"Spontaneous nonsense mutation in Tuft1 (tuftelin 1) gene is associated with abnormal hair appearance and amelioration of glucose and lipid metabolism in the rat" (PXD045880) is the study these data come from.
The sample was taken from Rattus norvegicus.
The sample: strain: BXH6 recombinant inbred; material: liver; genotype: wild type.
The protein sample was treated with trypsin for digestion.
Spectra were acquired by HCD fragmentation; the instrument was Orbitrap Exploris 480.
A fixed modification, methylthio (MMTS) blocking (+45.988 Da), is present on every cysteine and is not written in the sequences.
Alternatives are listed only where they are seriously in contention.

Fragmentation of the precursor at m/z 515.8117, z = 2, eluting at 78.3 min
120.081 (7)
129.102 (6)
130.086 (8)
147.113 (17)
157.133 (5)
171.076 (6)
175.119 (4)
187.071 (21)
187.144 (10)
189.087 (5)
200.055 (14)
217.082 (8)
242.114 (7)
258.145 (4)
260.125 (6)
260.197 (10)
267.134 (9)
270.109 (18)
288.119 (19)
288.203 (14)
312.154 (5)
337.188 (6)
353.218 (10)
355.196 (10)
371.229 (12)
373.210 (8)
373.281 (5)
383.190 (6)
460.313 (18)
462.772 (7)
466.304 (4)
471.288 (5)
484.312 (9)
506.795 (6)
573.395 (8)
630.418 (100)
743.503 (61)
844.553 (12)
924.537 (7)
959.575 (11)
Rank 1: ADTIRTLIK - 85% or other - 15%
Mods: none
Precursor mass error: -9.1 ppm
Explained intensity: 29%
Bonds covered: 5 of 8
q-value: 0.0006
Protein match: DNA replication complex GINS protein PSF2 (Gins2, D3ZSY6)
Residues: 110-118
Species: Rattus norvegicus
Order not shown by the fragments: A1-D2, I4-T6
Fragment assignments: 147.113 = y1, 260.197 = y2, 373.281 = y3, 844.553 = y7, 187.071 = b2, 288.119 = b3, 129.102 = y1-H2O, 130.086 = y1-NH3, 471.288 = y8-H2O 2+, 270.109 = b3-H2O, 383.190 = b4-H2O, 260.125 = a3, 189.087 = DT-CO internal, 217.082 = DT internal